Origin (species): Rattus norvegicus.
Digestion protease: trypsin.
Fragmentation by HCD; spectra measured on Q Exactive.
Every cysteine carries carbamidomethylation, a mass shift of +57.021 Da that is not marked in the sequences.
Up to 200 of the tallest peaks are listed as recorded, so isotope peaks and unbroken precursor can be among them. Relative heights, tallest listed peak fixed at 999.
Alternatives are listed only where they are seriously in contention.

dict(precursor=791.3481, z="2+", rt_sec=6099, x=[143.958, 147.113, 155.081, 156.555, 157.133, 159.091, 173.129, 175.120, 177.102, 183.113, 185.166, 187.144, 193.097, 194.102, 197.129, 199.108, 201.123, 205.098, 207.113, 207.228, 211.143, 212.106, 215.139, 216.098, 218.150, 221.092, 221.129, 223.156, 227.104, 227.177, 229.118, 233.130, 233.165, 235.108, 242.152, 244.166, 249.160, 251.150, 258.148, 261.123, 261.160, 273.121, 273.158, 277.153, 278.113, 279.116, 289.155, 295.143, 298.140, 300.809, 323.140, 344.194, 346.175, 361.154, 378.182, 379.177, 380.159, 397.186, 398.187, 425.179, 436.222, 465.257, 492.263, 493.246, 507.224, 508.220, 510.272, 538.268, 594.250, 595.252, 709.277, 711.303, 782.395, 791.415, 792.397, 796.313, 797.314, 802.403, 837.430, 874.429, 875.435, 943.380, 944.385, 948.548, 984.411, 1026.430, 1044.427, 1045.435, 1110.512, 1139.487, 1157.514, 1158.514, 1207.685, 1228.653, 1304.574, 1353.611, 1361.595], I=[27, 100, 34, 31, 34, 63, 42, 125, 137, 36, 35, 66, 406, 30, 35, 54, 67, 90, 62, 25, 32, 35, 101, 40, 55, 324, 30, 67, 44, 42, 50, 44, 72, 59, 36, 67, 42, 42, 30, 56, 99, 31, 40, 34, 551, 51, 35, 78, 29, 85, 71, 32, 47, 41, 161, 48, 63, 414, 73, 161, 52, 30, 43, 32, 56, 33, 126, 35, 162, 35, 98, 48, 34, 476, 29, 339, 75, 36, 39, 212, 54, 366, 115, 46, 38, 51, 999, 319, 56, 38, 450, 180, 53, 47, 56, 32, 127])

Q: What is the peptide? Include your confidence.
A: GYGFITFSDSECAK 0.99

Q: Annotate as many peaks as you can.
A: 147.113 y1 | 177.102 internal GF-CO | 187.144 internal IT-CO | 193.097 a2 | 194.102 a2 isotope | 197.129 internal IT-H2O | 201.123 y2-NH3 | 205.098 internal GF | 207.113 internal FS-CO | 215.139 internal IT | 218.150 y2 | 221.092 b2 | 233.165 internal FI-CO | 235.108 internal FS | 261.160 internal FI | 278.113 b3 | 279.116 b3 isotope | 361.154 y3-NH3 | 378.182 y3 | 397.186 a4 | 398.187 a4 isotope | 425.179 b4 | 507.224 y4 | 510.272 a5 | 538.268 b5 | 594.250 y5 | 595.252 y5 isotope | 709.277 y6 | 796.313 y7 | 797.314 y7 isotope | 943.380 y8 | 944.385 y8 isotope | 1026.430 y9-H2O | 1044.427 y9 | 1045.435 y9 isotope | 1139.487 y10-H2O | 1157.514 y10 | 1158.514 y10 isotope | 1304.574 y11 | 1361.595 y12